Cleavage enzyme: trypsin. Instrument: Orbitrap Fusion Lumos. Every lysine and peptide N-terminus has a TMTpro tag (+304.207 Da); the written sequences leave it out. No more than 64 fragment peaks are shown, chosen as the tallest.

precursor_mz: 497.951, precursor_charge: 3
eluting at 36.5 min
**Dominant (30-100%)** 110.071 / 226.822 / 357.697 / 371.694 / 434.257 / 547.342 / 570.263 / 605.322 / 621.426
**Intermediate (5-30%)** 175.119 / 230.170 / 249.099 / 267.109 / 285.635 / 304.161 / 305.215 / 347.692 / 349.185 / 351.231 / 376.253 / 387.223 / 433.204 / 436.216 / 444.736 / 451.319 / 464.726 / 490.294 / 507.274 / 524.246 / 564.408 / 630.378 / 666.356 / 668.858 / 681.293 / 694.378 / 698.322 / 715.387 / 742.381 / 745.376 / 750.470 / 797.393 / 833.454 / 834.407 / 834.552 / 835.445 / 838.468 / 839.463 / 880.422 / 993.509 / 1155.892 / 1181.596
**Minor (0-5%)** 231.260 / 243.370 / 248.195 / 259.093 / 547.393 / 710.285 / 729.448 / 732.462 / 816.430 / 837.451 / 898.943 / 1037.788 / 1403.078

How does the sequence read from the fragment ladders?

The precursor's neutral mass is 1490.831 Da, given m/z 497.951 and charge 3+.

y-ion series, C-terminus onward, starting at 19.018 (water plus a proton):
y1 451.319: +432.301 = K(+304.21)
y2 564.408: +113.089 = L/I
y3 621.426: +57.018 = G
y4 750.470: +129.044 = E
Last y ion to whole peptide (MH+): 741.37 = unidentified residues

b ladder as read from the N-terminus, with a proton (1.007) as the base:
b1 376.253: +375.246 = A with the terminal +304.21
b2 490.294: +114.041 = N
b3 605.322: +115.028 = D
b4 742.381: +137.059 = H

matched_peptide = ANDHEGLK; calculated_mass = 1490.834 Da. Caveat: nothing in these steps tells L from I.

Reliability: 0.99
Peak labels:
  110.071 Imm-H
  305.215 whole tag
  371.694 b4++
  376.253 b1
  436.216 b5++
  451.319 y1
  464.726 b6++
  490.294 b2
  564.408 y2
  605.322 b3
  621.426 y3
  732.462 y4-H2O
  742.381 b4
  750.470 y4
Looks chimeric with: ELM[Oxidation]VQHEER [z=3] - y1 175.119, y2 304.161, y3 433.204, b2 547.342, y4 570.263, b3 694.378, y5 698.322, y6 797.393